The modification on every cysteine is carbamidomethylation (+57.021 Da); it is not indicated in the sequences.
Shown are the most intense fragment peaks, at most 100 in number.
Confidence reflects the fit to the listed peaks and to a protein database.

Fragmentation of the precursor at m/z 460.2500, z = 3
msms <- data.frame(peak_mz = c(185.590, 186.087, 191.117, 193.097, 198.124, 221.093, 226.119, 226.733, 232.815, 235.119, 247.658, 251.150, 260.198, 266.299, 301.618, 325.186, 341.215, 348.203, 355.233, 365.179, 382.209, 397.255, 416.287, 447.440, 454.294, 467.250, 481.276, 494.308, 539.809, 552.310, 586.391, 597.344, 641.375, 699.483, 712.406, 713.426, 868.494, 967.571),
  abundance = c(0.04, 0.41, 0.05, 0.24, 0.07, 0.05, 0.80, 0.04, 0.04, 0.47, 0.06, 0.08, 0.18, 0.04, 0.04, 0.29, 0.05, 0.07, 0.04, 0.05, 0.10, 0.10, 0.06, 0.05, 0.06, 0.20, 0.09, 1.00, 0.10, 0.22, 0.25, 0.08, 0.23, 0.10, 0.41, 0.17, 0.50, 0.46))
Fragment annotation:
mz,ion
494.31,y4
868.49,y8
235.12,internal PH
967.57,y9
186.09,b2
712.41,y6
641.38,y5
260.20,y2
397.26,y3
251.15,internal HI
348.20,internal PHI
247.66,y4^2+
Best hit: ANPQ[+0.9840]VGVAFPHIK
Reliability: 0.75
Next best: ANPQVGVAFPHIK as its M+1 isotope (prob. 0.10); AN[+0.9840]PQVGVAFPHIK (prob. 0.05)
Taxon: Homo sapiens
Observed mass: 1377.728 Da

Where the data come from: Sample: Homo sapiens. Sample details: material: exosomes (extracellular vesicles) from AML blasts; clinical group: acute myeloid leukemia; method: LC-MS/MS, Q Exactive. For digestion, trypsin was used. Frag. method: HCD.